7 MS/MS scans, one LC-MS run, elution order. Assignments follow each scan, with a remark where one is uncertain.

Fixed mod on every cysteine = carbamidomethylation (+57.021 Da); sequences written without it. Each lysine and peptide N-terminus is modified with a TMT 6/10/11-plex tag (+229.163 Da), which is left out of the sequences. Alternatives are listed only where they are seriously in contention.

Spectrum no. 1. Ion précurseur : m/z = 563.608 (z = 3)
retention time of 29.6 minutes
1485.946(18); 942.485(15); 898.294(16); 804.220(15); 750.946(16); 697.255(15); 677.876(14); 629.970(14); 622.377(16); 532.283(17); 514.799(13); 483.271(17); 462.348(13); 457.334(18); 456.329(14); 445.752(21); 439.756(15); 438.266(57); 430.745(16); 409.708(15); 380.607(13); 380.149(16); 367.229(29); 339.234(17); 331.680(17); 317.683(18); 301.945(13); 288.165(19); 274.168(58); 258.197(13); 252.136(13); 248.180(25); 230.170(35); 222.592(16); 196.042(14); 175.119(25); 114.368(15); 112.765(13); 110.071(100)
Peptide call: HAHSSS(+79.97)LQQAASR [0.65] or HAHSS(+79.97)SLQQAASR [0.30] or HAHS(+79.97)SSLQQAASR [0.05]
Marked peaks, assuming the first:
  175.12 y1
  532.28 y5
  367.23 b1
  438.27 b2
  288.17 b3(2+)
  331.68 b4(2+)
  409.71 b6-H3PO4(2+)
  339.23 a1
  110.07 imm. H
  230.17 tag ion

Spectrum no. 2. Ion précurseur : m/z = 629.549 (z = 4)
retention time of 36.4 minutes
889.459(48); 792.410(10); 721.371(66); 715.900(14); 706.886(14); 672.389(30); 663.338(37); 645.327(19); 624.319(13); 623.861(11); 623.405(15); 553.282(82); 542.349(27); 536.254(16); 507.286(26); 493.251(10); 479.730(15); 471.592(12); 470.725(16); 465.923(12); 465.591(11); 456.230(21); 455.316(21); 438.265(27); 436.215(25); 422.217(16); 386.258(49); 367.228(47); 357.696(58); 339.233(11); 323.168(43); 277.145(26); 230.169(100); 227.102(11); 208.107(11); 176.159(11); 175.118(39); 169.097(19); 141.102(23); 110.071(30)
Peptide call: HAS(+79.97)SS(+79.97)PESPKPAPAPGSHR [0.30] or HASS(+79.97)S(+79.97)PESPKPAPAPGSHR [0.25] or HASSS(+79.97)PES(+79.97)PKPAPAPGSHR [0.15] or HAS(+79.97)S(+79.97)SPESPKPAPAPGSHR [0.10]
Marked peaks, assuming the first:
  175.12 y1
  456.23 y4
  553.28 y5
  277.15 y5(2+)
  624.32 y6
  721.37 y7
  792.41 y8
  889.46 y9
  623.86 y10(2+)
  672.39 y11(2+)
  715.90 y12(2+)
  367.23 b1
  438.27 b2
  536.25 y5-NH3
  507.29 b3-H3PO4
  339.23 a1
  141.10 int(PA-CO)
  169.10 int(PA)
  227.10 int(PE)
  323.17 int(PAPG)
  455.32 int(PK)
  542.35 int(SPK)
  623.41 int(PKPA)
  110.07 imm. H
  230.17 tag ion

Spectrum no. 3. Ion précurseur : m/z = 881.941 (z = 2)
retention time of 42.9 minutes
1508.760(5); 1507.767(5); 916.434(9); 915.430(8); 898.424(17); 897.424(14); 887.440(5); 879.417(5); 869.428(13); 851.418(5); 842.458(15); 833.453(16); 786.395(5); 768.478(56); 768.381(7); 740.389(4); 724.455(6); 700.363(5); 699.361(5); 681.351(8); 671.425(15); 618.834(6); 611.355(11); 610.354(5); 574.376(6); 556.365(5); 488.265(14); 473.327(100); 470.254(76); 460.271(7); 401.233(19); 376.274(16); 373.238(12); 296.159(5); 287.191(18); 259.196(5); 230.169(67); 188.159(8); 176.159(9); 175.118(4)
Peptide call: GNSPNS(+79.97)EPPTPK [0.90] or GNS(+79.97)PNSEPPTPK [0.10]
Chemical formula: C67[13C]8H122N17[15N]2O27P
Theoretical neutral mass: 1761.8704 Da
Marked peaks, assuming the first:
  376.27 y1
  473.33 y2
  574.38 y3
  671.43 y4
  768.48 y5
  287.19 b1
  401.23 b2
  488.27 b3
  699.36 b5
  556.37 y3-H2O
  470.25 b3-H2O
  681.35 b5-H2O
  768.38 b6-H3PO4
  897.42 b7-H3PO4
  259.20 a1
  373.24 a2
  460.27 a3
  296.16 int(PPT)
  230.17 tag ion

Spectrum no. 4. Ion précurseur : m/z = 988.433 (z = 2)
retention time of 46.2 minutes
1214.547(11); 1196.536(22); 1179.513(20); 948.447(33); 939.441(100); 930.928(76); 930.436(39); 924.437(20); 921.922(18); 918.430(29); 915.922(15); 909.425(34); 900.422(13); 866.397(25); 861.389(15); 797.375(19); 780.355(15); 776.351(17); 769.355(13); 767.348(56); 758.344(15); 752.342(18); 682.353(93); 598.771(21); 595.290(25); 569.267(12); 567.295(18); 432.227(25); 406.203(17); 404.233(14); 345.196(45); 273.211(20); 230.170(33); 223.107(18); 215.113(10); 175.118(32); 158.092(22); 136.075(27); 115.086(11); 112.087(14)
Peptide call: DSYSSSRS(+79.97)DLYSSGR [0.85] or DSYSSS(+79.97)RSDLYSSGR [0.10]
Chemical formula: C75[13C]4H124N22[15N]O34P
Theoretical neutral mass: 1974.8523 Da
Marked peaks, assuming the first:
  175.12 y1
  406.20 y4
  569.27 y5
  682.35 y6
  797.38 y7
  345.20 b1
  432.23 b2
  595.29 b3
  769.36 b5
  158.09 y1-NH3
  215.11 y2-NH3
  780.36 y7-NH3
  866.40 y8-H3PO4
  767.35 y14-H3PO4(2+)
  1196.54 b9-H3PO4
  598.77 b9-H3PO4(2+)
  404.23 a2
  567.30 a3
  939.44 precursor-H3PO4(2+)
  112.09 imm. R-NH3
  136.08 imm. Y
  230.17 tag ion

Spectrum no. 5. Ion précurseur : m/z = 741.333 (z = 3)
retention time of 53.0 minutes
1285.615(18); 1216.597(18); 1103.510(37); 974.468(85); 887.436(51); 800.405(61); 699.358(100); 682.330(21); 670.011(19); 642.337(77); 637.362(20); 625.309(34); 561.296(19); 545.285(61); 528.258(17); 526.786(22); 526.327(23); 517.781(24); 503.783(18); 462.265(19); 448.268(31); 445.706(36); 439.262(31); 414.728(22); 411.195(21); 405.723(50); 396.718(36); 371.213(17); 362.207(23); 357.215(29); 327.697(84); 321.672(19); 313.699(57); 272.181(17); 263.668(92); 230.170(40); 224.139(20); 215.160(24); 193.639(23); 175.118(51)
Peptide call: RAS(+79.97)QSS(+79.97)LESSTGPPCIR [0.75] or RAS(+79.97)QS(+79.97)SLESSTGPPCIR [0.25]
Marked peaks, assuming the first:
  175.12 y1
  545.29 y4
  642.34 y5
  321.67 y5(2+)
  699.36 y6
  800.41 y7
  887.44 y8
  974.47 y9
  1103.51 y10
  1216.60 y11
  193.64 b1(2+)
  528.26 y4-NH3
  625.31 y5-NH3
  682.33 y6-NH3
  1285.62 y12-H3PO4
  526.33 b3-H3PO4
  263.67 b3-H3PO4(2+)
  327.70 b4-H3PO4(2+)
  371.21 b5-H3PO4(2+)
  411.20 b5-H2O(2+)
  230.17 tag ion

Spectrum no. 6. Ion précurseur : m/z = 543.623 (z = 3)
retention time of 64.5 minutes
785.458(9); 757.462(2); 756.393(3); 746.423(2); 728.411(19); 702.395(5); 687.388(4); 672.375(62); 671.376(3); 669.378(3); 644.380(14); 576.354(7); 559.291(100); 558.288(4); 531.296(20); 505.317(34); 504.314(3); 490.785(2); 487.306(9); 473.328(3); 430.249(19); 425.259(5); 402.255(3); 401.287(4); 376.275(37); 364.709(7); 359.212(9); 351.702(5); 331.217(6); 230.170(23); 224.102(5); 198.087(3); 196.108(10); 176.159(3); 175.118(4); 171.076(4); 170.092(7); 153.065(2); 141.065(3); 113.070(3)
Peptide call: EAELLTS(+79.97)AEK [0.50] or EAELLT(+79.97)SAEK [0.45]
Marked peaks, assuming the first:
  376.28 y1
  505.32 y2
  576.35 y3
  359.21 b1
  430.25 b2
  559.29 b3
  672.38 b4
  785.46 b5
  487.31 y2-H2O
  746.42 y5-H3PO4
  331.22 a1
  402.26 a2
  531.30 a3
  644.38 a4
  757.46 a5
  230.17 tag ion

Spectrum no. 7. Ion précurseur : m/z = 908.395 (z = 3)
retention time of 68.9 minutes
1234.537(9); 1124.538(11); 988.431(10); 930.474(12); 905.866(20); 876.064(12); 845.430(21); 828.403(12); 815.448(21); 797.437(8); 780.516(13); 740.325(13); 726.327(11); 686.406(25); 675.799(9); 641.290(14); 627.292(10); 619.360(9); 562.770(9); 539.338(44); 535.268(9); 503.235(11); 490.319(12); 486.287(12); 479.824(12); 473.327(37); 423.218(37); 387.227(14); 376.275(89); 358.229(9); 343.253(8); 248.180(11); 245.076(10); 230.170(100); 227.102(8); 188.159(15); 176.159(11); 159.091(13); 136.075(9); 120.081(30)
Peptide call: TNREDCFES(+79.97)ESEDEFYK [0.98]
Chemical formula: C107[13C]8H170N25[15N]2O45PS
Theoretical neutral mass: 2722.1512 Da
Marked peaks:
  376.28 y1
  539.34 y2
  686.41 y3
  815.45 y4
  930.47 y5
  845.43 b5
  423.22 b5(2+)
  503.24 b6(2+)
  641.29 b8(2+)
  797.44 y4-H2O
  828.40 b5-NH3
  988.43 b6-NH3
  675.80 b9-H3PO4(2+)
  740.33 b10-H3PO4(2+)
  905.87 b13-H3PO4(2+)
  245.08 int(ED)
  120.08 imm. F
  136.08 imm. Y
  230.17 tag ion

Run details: The sample was prepared from Homo sapiens. The sample: material: biliary tract cancer cells; strain: KKU-055; time: 30 min; extract: Fe(III)-IMAC phosphopeptide enrichment. Enzymatic digestion was performed using trypsin. Source instrument: Q Exactive.